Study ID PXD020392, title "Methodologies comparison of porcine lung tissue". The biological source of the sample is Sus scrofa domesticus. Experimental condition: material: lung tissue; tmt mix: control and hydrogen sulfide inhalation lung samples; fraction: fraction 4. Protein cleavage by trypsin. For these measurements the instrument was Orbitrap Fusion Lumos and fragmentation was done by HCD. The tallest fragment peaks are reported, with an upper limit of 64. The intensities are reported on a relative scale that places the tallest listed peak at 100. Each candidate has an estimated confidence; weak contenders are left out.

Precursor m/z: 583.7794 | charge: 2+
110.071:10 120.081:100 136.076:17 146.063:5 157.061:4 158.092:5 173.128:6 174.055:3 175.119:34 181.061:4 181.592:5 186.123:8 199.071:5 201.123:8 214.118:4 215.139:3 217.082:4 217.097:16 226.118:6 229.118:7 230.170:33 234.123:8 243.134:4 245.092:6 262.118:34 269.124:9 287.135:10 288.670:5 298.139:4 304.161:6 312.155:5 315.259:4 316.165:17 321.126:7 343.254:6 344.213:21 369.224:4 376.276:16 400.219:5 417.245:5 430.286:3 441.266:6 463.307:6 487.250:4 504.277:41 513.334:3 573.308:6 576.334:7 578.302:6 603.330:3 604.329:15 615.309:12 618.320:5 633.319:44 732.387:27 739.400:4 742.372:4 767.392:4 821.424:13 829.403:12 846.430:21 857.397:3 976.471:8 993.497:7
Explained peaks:
- 175.12: y1
- 304.16: y2
- 417.25: y3
- 504.28: y4
- 633.32: y5
- 732.39: y6
- 846.43: y7
- 993.50: y8
- 321.13: b2
- 158.09: y1-NH3
- 287.14: y2-NH3
- 400.22: y3-NH3
- 487.25: y4-NH3
- 615.31: y5-H2O
- 829.40: y7-NH3
- 976.47: y8-NH3
- 146.06: a1
- 173.13: int(SL-CO)
- 186.12: int(NV-CO)
- 199.07: int(ES-H2O)
- 201.12: int(SL)
- 214.12: int(NV)
- 215.14: int(LE-CO)
- 217.08: int(ES)
- 229.12: int(VE)
- 234.12: int(FN-CO)
- 243.13: int(LE)
- 262.12: int(FN)
- 120.08: F immonium
Assignment: (+42.01)-MFNVESLER [99%]
Mods: acetylation on the N-terminus
Calculated monoisotopic mass: 1165.5438 Da
Precursor error: +0.4 ppm
Share of listed intensity explained: 61%
Bonds covered: 8 of 8
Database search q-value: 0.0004
Observed mass: 1165.544 Da